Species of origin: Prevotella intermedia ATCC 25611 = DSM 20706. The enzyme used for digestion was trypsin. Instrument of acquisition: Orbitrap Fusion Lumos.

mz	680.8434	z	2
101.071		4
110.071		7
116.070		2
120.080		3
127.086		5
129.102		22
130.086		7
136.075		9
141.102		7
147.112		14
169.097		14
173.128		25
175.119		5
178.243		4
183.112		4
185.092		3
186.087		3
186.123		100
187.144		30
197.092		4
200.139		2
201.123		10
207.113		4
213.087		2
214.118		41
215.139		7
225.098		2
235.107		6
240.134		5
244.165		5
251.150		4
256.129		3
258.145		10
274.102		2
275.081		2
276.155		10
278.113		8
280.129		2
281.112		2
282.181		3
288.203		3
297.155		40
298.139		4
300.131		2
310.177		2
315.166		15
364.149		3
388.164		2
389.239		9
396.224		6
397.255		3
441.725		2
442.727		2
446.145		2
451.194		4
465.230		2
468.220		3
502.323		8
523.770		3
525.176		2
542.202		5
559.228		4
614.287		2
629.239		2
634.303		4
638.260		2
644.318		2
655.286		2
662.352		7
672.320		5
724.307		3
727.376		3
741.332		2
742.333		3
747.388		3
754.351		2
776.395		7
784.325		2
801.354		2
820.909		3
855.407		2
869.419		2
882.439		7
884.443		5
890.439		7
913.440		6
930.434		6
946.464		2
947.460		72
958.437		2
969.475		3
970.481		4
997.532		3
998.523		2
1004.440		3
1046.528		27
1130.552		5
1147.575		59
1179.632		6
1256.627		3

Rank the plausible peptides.
* NVTVGNNC(+57.02)LIEK: 90%

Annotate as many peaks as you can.
129.102,y1-H2O
130.086,y1-NH3
147.112,y1
173.128,int. VT-CO
183.112,int. VT-H2O
186.123,a2
197.092,b2-NH3
201.123,int. VT
214.118,b2
258.145,y2-H2O
275.081,int. NC(+57.02)
276.155,y2
297.155,b3-H2O
298.139,b3-NH3
315.166,b3
388.164,int. NC(+57.02)L
389.239,y3
396.224,b4-H2O
446.145,int. GNNC(+57.02)
465.230,y8-H2O++
502.323,y4
523.770,y9++
662.352,y5
776.395,y6
890.439,y7
930.434,y8-NH3
947.460,y8
1046.528,y9
1130.552,y10-NH3
1147.575,y10

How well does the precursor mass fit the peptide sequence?
The calculated m/z is 680.8481, so the error is -6.9 ppm.

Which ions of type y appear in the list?
y1, y2, y3, y4, y5, y6, y7, y8, y9 and y10.

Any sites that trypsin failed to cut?
The peptide contains none.

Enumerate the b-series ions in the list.
b2 and b3.